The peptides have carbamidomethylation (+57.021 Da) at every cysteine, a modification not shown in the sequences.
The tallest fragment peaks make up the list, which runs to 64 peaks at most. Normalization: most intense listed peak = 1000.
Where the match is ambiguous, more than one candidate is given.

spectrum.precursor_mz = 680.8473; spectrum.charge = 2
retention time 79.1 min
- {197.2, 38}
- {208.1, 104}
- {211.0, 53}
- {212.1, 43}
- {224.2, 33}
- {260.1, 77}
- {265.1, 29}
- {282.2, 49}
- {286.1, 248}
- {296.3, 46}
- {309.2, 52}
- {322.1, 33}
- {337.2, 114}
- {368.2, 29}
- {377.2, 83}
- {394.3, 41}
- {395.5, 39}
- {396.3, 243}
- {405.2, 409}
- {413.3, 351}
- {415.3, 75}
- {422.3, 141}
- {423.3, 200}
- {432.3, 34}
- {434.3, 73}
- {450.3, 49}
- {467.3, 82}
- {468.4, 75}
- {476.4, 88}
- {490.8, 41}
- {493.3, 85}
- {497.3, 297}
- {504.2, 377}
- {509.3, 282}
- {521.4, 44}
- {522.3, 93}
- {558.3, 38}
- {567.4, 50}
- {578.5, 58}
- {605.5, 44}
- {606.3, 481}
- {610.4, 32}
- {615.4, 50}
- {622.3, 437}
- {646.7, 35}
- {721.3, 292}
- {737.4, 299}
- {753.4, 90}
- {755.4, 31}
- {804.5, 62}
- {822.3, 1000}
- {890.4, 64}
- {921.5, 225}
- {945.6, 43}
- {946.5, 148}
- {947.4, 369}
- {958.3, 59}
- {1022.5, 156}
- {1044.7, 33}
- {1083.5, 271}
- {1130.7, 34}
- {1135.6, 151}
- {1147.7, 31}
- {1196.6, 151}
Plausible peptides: {"QPITVTDCGEIK": "99%"}
Modified residues: only the fixed ones; Chemical formula: C57H97N15O21S; Theoretical neutral mass: 1359.6704 Da; Error: +7.1 ppm; Intensity explained: 48%; Bonds covered: 7 of 11; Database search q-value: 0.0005; Observed mass: 1359.680 Da
Fragment assignments: 208.1 = b(2)-H2O, 260.1 = y(2), 322.1 = b(3)-NH3, 422.3 = b(4)-H2O, 423.3 = b(4)-NH3, 521.4 = b(5)-H2O, 522.3 = b(5)-NH3, 606.3 = y(5), 622.3 = b(6)-H2O, 721.3 = y(6), 737.4 = b(7)-H2O, 755.4 = b(7), 804.5 = y(7)-H2O, 822.3 = y(7), 921.5 = y(8), 1022.5 = y(9), 1083.5 = b(10)-H2O, 1135.6 = y(10), 1196.6 = b(11)-H2O

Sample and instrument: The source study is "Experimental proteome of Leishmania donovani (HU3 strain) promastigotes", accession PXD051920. The origin of the sample is Leishmania donovani. The sample: strain: HU3; material: promastigote cells; time: mid-logarithmic growth phase; medium: RPMI with 10% fetal bovine serum and hemin. Digestion of the proteins employed trypsin. The instrument used was LTQ Orbitrap Velos. MS2 resolution: low (0.5 m/z tolerance).